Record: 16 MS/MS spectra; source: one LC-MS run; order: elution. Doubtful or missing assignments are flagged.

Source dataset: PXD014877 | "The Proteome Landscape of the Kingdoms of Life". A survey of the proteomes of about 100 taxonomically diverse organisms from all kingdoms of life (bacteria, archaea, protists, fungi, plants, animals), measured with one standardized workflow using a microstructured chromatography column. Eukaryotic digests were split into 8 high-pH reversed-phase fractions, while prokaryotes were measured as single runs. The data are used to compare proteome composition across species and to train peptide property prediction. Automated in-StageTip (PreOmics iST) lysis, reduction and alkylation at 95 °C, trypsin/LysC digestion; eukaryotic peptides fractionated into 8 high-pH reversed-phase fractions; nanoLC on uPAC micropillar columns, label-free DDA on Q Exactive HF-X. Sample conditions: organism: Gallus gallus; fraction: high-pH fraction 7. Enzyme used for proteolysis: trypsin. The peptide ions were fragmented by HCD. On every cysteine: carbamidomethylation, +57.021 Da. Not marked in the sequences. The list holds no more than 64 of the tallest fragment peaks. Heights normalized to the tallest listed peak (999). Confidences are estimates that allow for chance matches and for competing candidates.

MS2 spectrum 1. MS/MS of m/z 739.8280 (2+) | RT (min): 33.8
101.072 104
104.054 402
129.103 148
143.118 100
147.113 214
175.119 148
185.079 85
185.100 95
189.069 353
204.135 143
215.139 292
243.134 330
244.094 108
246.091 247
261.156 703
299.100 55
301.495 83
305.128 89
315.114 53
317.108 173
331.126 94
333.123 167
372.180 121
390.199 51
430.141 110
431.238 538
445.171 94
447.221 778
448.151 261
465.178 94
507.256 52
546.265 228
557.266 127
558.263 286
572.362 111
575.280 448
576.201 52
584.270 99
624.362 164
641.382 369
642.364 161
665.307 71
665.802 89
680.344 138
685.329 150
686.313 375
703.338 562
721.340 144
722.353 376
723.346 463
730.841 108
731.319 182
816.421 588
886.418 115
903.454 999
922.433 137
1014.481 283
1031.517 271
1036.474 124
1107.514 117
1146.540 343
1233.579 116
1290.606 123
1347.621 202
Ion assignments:
- 147.11: y1
- 204.14: y2
- 261.16: y3
- 390.20: y4
- 447.22: y5
- 575.28: y6
- 703.34: y7
- 816.42: y8
- 903.45: y9
- 1031.52: y10
- 1146.54: y11
- 1233.58: y12
- 1290.61: y13
- 1347.62: y14
- 189.07: b2
- 246.09: b3
- 333.12: b4
- 448.15: b5
- 129.10: y1-H2O
- 557.27: y6-H2O
- 685.33: y7-H2O
- 686.31: y7-NH3
- 1014.48: y10-NH3
- 507.26: y10-H2O^2
- 665.31: y14-H2O^2
- 665.80: y14-NH3^2
- 315.11: b4-H2O
- 430.14: b5-H2O
- 305.13: a4
- 731.32: p-NH3^2
- 244.09: int(DQ)
- 317.11: int(GGSD)
- 331.13: int(SDQ)
- 101.07: immonium Q
- 104.05: immonium M
Sequences that fit:
1. MGGSDQSLQQGEGGK, probability 99%
Elemental formula: C57H95N19O25S
Neutral mass: 1477.641 Da

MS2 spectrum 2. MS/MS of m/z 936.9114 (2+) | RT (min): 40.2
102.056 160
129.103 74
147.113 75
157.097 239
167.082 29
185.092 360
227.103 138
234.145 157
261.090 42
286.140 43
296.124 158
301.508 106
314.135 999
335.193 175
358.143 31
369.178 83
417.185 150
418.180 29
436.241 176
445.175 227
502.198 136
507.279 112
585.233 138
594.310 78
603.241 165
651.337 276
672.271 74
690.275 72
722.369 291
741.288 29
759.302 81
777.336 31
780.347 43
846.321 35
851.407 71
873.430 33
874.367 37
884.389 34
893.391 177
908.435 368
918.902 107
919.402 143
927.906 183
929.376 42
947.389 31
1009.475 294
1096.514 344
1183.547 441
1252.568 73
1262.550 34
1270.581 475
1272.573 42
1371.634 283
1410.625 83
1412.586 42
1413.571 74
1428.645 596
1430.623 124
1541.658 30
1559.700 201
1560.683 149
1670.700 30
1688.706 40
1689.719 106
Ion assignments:
- 147.11: y1
- 234.15: y2
- 335.19: y3
- 436.24: y4
- 507.28: y5
- 594.31: y6
- 651.34: y7
- 722.37: y8
- 851.41: y9
- 908.44: y10
- 1009.48: y11
- 1096.51: y12
- 1183.55: y13
- 1270.58: y14
- 1371.63: y15
- 1428.65: y16
- 1559.70: y17
- 780.35: y17^2
- 893.39: y19^2
- 185.09: b2
- 314.14: b3
- 445.18: b4
- 502.20: b5
- 603.24: b6
- 690.28: b7
- 129.10: y1-H2O
- 1252.57: y14-H2O
- 1410.63: y16-H2O
- 884.39: y19-H2O^2
- 167.08: b2-H2O
- 296.12: b3-H2O
- 585.23: b6-H2O
- 672.27: b7-H2O
- 759.30: b8-H2O
- 947.39: b10-H2O
- 157.10: a2
- 286.14: a3
- 927.91: p-H2O^2
- 227.10: int(PE)
- 261.09: int(EM)
- 358.14: int(PEM)
- 102.06: immonium E
Sequences that fit:
1. SPEMGTSSSTGEAGSATTSK, probability 99%
Elemental formula: C72H121N21O35S
Neutral mass: 1871.808 Da

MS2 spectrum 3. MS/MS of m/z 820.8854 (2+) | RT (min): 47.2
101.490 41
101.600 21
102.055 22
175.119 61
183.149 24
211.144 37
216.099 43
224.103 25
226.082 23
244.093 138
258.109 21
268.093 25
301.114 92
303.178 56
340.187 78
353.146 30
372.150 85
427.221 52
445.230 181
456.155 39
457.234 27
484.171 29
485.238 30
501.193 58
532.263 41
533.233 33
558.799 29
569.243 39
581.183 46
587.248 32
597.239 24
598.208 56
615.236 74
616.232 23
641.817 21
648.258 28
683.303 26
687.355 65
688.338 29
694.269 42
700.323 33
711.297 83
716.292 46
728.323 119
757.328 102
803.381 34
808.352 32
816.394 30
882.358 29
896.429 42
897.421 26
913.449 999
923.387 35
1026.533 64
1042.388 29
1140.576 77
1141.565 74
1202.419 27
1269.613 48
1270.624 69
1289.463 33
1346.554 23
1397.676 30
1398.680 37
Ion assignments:
- 175.12: y1
- 303.18: y2
- 687.36: y6
- 816.39: y7
- 913.45: y8
- 1026.53: y9
- 1140.58: y10
- 1269.61: y11
- 1397.68: y13
- 244.09: b2
- 301.11: b3
- 372.15: b4
- 501.19: b5
- 615.24: b6
- 728.32: b7
- 896.43: y8-NH3
- 226.08: b2-H2O
- 484.17: b5-NH3
- 598.21: b6-NH3
- 711.30: b7-NH3
- 808.35: b8-NH3
- 216.10: a2
- 700.32: a7
- 183.15: int(IP-CO)
- 211.14: int(IP)
- 258.11: int(EGA)
- 340.19: int(IPE)
- 102.06: immonium E
- 1270.62: y11 13C
- 1398.68: y13 13C
Sequences that fit:
1. NEGAENIPEGQAQQR, probability 99%
Elemental formula: C65H105N23O27
Neutral mass: 1639.756 Da

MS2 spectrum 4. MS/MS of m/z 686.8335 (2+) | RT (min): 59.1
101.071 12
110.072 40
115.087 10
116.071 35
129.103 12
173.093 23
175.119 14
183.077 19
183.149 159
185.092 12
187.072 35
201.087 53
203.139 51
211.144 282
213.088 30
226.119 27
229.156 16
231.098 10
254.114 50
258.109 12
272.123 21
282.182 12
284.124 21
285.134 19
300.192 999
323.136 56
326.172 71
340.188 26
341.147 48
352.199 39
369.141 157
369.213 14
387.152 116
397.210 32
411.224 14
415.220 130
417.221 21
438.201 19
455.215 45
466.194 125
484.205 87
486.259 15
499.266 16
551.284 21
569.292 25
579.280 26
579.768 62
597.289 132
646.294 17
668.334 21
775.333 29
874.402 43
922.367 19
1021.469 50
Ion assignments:
- 175.12: y1
- 417.22: y4
- 646.29: y7
- 775.33: y8
- 874.40: y9
- 1021.47: y10
- 579.77: y11^2
- 352.20: b3
- 499.27: b4
- 110.07: immonium H
Sequences that fit:
1. TIHFVEGGDAGNR, probability 90%
Elemental formula: C58H89N19O20
Neutral mass: 1371.652 Da

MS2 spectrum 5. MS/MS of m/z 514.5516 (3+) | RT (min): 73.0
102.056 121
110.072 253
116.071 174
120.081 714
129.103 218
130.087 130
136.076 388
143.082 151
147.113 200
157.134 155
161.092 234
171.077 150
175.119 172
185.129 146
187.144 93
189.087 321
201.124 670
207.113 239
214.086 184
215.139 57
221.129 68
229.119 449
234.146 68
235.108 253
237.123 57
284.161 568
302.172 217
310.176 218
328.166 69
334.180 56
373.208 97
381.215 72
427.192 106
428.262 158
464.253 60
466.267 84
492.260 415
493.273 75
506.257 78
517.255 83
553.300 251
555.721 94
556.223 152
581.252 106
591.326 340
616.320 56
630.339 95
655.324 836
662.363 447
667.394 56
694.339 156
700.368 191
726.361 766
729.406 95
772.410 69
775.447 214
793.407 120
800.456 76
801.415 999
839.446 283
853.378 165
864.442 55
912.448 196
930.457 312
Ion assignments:
- 147.11: y1
- 234.15: y2
- 381.22: y3
- 853.38: y7
- 427.19: y7^2
- 129.10: y1-H2O
- 130.09: y1-NH3
- 102.06: immonium E
- 110.07: immonium H
- 120.08: immonium F
Sequences that fit:
1. FM(ox)EQHPEMDFSK, probability 90%
Elemental formula: C67H96N16O22S2
Neutral mass: 1540.633 Da

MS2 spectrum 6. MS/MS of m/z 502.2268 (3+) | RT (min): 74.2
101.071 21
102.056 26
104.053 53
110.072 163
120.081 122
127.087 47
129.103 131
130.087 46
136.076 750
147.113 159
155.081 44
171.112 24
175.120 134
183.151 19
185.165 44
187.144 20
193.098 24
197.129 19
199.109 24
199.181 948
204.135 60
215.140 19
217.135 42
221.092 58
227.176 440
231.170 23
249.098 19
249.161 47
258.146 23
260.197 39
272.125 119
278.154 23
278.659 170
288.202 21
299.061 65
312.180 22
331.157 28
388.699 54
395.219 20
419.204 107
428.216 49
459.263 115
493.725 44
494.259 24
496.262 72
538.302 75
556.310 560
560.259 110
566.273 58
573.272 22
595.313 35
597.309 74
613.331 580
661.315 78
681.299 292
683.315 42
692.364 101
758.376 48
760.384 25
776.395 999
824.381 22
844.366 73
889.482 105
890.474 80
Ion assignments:
- 175.12: y1
- 312.18: y2
- 560.26: y4
- 661.32: y5
- 331.16: y5^2
- 824.38: y6
- 419.20: b3
- 566.27: b4
- 681.30: b5
- 844.37: b6
- 395.22: y3-CH4SO
- 496.26: y4-CH4SO
- 272.13: y4-NH3^2
- 597.31: y5-CH4SO
- 104.05: immonium M
- 110.07: immonium H
- 120.08: immonium F
- 136.08: immonium Y
Sequences that fit:
1. RFDFDYTTM(ox)HR, probability 99%
Elemental formula: C66H93N19O20S
Neutral mass: 1503.659 Da

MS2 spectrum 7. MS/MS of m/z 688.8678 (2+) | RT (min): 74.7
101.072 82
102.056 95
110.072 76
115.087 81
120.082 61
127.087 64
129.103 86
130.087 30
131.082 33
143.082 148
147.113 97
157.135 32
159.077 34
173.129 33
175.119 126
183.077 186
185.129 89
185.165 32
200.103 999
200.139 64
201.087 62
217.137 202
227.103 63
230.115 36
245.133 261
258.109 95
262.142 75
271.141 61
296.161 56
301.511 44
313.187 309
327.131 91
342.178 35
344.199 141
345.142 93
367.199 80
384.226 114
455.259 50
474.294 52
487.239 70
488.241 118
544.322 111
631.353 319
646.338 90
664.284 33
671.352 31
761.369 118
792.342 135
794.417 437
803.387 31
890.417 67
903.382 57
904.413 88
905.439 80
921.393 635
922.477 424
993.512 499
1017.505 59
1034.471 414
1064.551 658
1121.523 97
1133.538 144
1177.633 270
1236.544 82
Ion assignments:
- 175.12: y1
- 544.32: y5
- 631.35: y6
- 794.42: y7
- 922.48: y8
- 993.51: y9
- 1064.55: y10
- 1177.63: y11
- 200.10: b2
- 313.19: b3
- 384.23: b4
- 455.26: b5
- 183.08: b2-NH3
- 296.16: b3-NH3
- 367.20: b4-NH3
- 157.14: int(IA-CO)
- 185.13: int(IA)
- 271.14: int(AAQ)
- 101.07: immonium Q
Sequences that fit:
1. AQIAAQYSGAQLR, probability 99%
Elemental formula: C59H97N19O19
Neutral mass: 1375.721 Da
Another precursor seems to contribute: AADSICDGDLVDK (2+, m/z 689.81): b2 143.08, y1 147.11, b3 258.11, y2 262.14, b4 345.14, y4 474.29, y6 646.34, y7 761.37, y8 921.39, y11 1236.54

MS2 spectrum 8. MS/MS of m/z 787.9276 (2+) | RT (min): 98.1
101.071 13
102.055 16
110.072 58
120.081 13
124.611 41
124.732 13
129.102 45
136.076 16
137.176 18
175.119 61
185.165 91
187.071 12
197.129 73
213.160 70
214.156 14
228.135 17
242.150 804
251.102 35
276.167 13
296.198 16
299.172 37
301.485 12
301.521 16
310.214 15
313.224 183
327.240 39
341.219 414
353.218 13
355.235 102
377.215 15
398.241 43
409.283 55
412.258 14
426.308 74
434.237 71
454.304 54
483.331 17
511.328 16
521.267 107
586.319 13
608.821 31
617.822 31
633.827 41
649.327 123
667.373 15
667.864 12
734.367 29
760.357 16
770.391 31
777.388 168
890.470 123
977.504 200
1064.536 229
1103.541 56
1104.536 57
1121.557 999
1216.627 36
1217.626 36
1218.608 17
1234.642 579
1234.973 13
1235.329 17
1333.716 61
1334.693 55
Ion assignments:
- 175.12: y1
- 276.17: y2
- 377.22: y3
- 434.24: y4
- 521.27: y5
- 649.33: y6
- 777.39: y7
- 890.47: y8
- 977.50: y9
- 1064.54: y10
- 1121.56: y11
- 1234.64: y12
- 617.82: y12^2
- 1333.72: y13
- 242.15: b3
- 341.22: b4
- 454.30: b5
- 511.33: b6
- 760.36: y7-NH3
- 1103.54: y11-H2O
- 1104.54: y11-NH3
- 1216.63: y12-H2O
- 1217.63: y12-NH3
- 608.82: y12-H2O^2
- 667.37: b8-H2O
- 101.07: a2
- 214.16: a3
- 313.22: a4
- 426.31: a5
- 483.33: a6
- 185.17: int(LV-CO)
- 213.16: int(LV)
Sequences that fit:
1. GALVLGSSLQQSGTTR, probability 99%
Elemental formula: C65H115N21O24
Neutral mass: 1573.841 Da

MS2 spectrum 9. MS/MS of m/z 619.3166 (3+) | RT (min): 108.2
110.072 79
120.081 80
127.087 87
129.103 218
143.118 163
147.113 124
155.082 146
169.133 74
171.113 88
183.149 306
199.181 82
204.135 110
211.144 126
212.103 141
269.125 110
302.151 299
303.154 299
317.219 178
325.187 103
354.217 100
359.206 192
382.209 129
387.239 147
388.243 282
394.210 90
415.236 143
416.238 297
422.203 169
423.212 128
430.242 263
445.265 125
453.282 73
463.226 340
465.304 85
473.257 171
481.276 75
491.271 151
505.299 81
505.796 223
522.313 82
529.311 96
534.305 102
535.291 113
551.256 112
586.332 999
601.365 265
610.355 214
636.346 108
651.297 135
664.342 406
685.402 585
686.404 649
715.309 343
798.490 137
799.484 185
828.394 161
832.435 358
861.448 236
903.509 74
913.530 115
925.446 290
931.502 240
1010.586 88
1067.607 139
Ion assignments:
- 147.11: y1
- 715.31: y6
- 828.39: y7
- 925.45: y8
- 463.23: y8^2
- 551.26: b5
- 664.34: b6
- 832.44: b8
- 931.50: b9
- 861.45: y8-CH4SO
- 129.10: a2
- 636.35: a6
- 903.51: a9
- 110.07: immonium H
Sequences that fit:
1. GVQEHLPAVPLSGM(ox)YNK, probability 90%
Elemental formula: C82H130N22O25S
Neutral mass: 1854.928 Da

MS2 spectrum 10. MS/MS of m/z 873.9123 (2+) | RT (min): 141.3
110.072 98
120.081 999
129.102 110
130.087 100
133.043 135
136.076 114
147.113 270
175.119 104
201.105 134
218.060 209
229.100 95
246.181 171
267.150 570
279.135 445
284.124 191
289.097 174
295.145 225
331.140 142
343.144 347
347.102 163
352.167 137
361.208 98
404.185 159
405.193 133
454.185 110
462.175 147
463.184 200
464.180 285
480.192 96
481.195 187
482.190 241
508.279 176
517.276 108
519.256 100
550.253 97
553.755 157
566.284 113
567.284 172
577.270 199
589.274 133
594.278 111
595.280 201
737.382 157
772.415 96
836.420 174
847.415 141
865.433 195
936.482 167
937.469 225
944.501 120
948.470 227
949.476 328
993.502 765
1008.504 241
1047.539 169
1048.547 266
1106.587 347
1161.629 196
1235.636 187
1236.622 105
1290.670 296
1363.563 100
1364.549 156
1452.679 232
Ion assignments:
- 147.11: y1
- 246.18: y2
- 361.21: y3
- 508.28: y4
- 737.38: y6
- 865.43: y7
- 936.48: y8
- 993.50: y9
- 1106.59: y10
- 1235.64: y11
- 1452.68: y13
- 295.15: b2
- 352.17: b3
- 129.10: y1-H2O
- 130.09: y1-NH3
- 267.15: a2
- 347.10: int(GCE)
- 120.08: immonium F
- 133.04: immonium C(cam)
Sequences that fit:
1. FFGCELGAQTQFDVK, probability 99%
Elemental formula: C79H115N19O24S
Neutral mass: 1745.810 Da

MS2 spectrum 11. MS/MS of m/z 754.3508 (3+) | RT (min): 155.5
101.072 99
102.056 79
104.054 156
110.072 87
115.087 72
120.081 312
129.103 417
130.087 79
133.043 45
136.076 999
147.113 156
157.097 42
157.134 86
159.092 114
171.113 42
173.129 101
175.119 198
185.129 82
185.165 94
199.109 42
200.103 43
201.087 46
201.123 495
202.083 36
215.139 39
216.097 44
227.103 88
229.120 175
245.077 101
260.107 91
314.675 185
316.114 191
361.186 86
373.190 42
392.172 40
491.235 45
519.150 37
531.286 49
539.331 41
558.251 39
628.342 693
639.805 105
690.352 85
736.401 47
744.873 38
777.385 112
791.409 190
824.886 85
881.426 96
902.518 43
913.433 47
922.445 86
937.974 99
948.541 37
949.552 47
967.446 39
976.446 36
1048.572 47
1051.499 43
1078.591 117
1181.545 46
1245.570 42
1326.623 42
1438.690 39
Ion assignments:
- 175.12: y1
- 361.19: y3
- 531.29: y5
- 628.34: y6
- 314.68: y6^2
- 791.41: y7
- 922.45: y8
- 1181.55: y11
- 229.12: b2
- 690.35: b6
- 201.12: a2
- 157.13: int(IA-CO)
- 171.11: int(GI)
- 185.13: int(IA)
- 202.08: int(SGG)
- 216.10: int(GGT)
- 104.05: immonium M
- 136.08: immonium Y
Sequences that fit:
1. DLYANIVM(ox)SGGTTMYPGIADR, probability 85%
2. none of these, probability 15%
Elemental formula: C97H153N25O33S2
Neutral mass: 2260.031 Da

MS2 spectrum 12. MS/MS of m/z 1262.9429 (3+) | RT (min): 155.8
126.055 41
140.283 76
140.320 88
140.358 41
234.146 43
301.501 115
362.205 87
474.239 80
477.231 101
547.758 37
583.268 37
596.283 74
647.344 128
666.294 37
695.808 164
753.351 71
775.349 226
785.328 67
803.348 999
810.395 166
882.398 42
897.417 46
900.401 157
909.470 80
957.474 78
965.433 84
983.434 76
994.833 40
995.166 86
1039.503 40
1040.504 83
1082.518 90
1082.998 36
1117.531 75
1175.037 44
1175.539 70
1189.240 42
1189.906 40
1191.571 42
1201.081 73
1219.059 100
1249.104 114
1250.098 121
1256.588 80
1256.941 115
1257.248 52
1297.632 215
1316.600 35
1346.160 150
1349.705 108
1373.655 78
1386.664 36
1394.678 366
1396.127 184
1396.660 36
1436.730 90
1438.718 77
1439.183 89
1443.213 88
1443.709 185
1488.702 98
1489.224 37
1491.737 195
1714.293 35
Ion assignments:
- 234.15: y2
- 362.21: y3
- 477.23: y4
- 647.34: y6
- 810.40: y7
- 909.47: y8
- 1040.50: y9
- 1349.71: y12
- 1436.73: y13
- 957.47: y18^2
- 1250.10: y23^2
- 666.29: b6
- 803.35: b7
- 900.40: b8
- 547.76: b10^2
- 1191.57: b11
- 596.28: b11^2
- 1083.00: b20^2
- 1489.22: b28^2
- 1386.66: y26-H2O^2
- 785.33: b7-H2O
- 882.40: b8-H2O
- 775.35: a7
- 1256.94: p-H2O^3
- 1257.25: p-NH3^3
Sequences that fit:
1. YGPQYGHPPPPPP(ox)PPDYGPHADSPVLMVYGLDQSK, probability 20%
2. YGPQYGHPPPPPPP(ox)PDYGPHADSPVLMVYGLDQSK, probability 20%
3. YGPQYGHPPPPPPPP(ox)DYGPHADSPVLMVYGLDQSK, probability 20%
4. YGPQYGHPPPPPPPPDYGPHADSPVLM(ox)VYGLDQSK, probability 10%
5. none of these, probability 30%
Neutral mass: 3785.807 Da

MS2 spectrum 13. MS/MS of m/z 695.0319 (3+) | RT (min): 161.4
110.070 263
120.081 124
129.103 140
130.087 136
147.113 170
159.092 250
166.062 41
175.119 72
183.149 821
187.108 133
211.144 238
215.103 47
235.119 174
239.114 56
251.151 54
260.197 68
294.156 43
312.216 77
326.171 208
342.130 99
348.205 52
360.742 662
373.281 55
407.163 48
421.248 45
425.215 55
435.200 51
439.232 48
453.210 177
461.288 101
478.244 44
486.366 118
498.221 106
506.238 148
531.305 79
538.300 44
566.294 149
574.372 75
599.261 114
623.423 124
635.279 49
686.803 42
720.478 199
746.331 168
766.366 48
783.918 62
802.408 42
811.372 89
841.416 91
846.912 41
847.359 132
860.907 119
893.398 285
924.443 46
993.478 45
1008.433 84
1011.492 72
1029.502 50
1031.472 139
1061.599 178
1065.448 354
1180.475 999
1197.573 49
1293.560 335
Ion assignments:
- 147.11: y1
- 260.20: y2
- 373.28: y3
- 486.37: y4
- 129.10: y1-H2O
- 130.09: y1-NH3
- 120.08: immonium F
Sequences that fit:
1. FSFPSVTTSTNDDVVILLK, probability 80%
2. none of these, probability 20%
Neutral mass: 2082.074 Da

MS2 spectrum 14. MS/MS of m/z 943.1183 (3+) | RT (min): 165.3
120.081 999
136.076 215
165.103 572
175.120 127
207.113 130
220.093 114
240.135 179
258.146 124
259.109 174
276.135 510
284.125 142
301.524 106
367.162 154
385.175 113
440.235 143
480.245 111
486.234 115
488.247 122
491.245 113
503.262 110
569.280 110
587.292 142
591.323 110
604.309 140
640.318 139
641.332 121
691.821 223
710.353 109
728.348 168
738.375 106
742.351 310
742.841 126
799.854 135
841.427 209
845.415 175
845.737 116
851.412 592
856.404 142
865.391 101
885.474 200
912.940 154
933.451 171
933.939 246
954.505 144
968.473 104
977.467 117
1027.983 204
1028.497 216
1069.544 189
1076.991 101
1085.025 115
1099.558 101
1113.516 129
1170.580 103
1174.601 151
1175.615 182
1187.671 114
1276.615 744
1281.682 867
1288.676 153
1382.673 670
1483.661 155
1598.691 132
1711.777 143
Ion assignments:
- 175.12: y1
- 440.24: y3
- 569.28: y4
- 640.32: y5
- 691.82: y12^2
- 1483.66: y13
- 742.35: y13^2
- 1598.69: y14
- 799.85: y14^2
- 1711.78: y15
- 856.40: y15^2
- 912.94: y16^2
- 977.47: y17^2
- 1027.98: y18^2
- 1276.62: y23^2
- 851.41: y23^3
- 276.14: b2
- 968.47: y17-H2O^2
- 259.11: b2-NH3
- 284.13: int(PGE)
- 385.18: int(PGET)
- 120.08: immonium F
Sequences that fit:
1. FQPGETLTEILDTPATSEQEAEHQR, probability 99%
Elemental formula: C120H187N33O46
Neutral mass: 2826.333 Da

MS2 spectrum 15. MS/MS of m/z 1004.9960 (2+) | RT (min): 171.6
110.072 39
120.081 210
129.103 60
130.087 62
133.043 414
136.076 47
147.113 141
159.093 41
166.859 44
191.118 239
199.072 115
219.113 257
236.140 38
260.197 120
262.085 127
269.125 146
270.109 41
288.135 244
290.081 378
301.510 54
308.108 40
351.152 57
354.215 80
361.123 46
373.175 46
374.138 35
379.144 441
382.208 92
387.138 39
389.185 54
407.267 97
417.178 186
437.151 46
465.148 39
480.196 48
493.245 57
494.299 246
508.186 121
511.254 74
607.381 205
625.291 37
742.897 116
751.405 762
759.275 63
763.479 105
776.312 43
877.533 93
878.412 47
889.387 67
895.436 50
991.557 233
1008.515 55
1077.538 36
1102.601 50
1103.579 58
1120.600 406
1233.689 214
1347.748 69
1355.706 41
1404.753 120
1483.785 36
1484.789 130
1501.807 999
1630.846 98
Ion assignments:
- 147.11: y1
- 260.20: y2
- 407.27: y3
- 494.30: y4
- 607.38: y5
- 763.48: y7
- 991.56: y9
- 1120.60: y10
- 1233.69: y11
- 1404.75: y13
- 1501.81: y14
- 751.41: y14^2
- 1630.85: y15
- 219.11: b2
- 379.14: b3
- 508.19: b4
- 776.31: b7
- 889.39: b8
- 129.10: y1-H2O
- 130.09: y1-NH3
- 1102.60: y10-H2O
- 1103.58: y10-NH3
- 1483.79: y14-H2O
- 1484.79: y14-NH3
- 742.90: y14-NH3^2
- 759.28: b7-NH3
- 191.12: a2
- 351.15: a3
- 262.09: int(CE-CO)
- 269.13: int(PGN)
- 290.08: int(CE)
- 308.11: int(FC)
- 382.21: int(PGNI)
- 437.15: int(FCE)
- 511.25: int(PGNIE)
- 625.29: int(PGNIEN)
- 120.08: immonium F
- 133.04: immonium C(cam)
Sequences that fit:
1. AFCEPGNIENNGVLSFIK, probability 99%
Elemental formula: C89H137N23O28S
Neutral mass: 2007.977 Da

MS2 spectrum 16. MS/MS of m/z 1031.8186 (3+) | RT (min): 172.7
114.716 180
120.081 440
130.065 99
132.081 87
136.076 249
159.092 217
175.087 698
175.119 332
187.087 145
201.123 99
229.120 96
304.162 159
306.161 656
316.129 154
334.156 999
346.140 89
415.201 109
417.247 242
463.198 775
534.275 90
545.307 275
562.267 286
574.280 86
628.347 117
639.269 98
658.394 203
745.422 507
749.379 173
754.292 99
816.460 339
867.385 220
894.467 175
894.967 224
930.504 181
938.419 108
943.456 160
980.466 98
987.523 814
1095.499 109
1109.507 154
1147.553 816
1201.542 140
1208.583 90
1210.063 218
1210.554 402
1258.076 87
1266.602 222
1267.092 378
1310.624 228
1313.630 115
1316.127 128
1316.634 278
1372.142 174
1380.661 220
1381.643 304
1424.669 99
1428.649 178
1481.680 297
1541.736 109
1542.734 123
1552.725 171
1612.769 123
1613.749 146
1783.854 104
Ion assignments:
- 175.12: y1
- 304.16: y2
- 417.25: y3
- 545.31: y4
- 658.39: y5
- 745.42: y6
- 816.46: y7
- 930.50: y8
- 987.52: y9
- 1147.55: y10
- 574.28: y10^2
- 1310.62: y11
- 1424.67: y12
- 1481.68: y13
- 1552.73: y14
- 1210.06: y22^2
- 1266.60: y23^2
- 1316.13: y24^2
- 1380.66: y25^2
- 334.16: b2
- 463.20: b3
- 562.27: b4
- 1313.63: b11
- 1428.65: b12
- 1541.74: b13
- 1612.77: b14
- 1783.85: b16
- 1201.54: y22-NH3^2
- 1258.08: y23-NH3^2
- 1372.14: y25-NH3^2
- 306.16: a2
- 534.28: a4
- 201.12: int(IS)
- 229.12: int(EV)
- 316.13: int(WE)
- 415.20: int(WEV)
- 120.08: immonium F
- 136.08: immonium Y
- 159.09: immonium W
- 1267.09: y23^2 13C
- 1316.63: y24^2 13C
- 1542.73: b13 13C
Sequences that fit:
1. FWEVISDEHGIDIAGNYCGNASLQLER, probability 99%
Elemental formula: C135H201N37O45S
Neutral mass: 3092.434 Da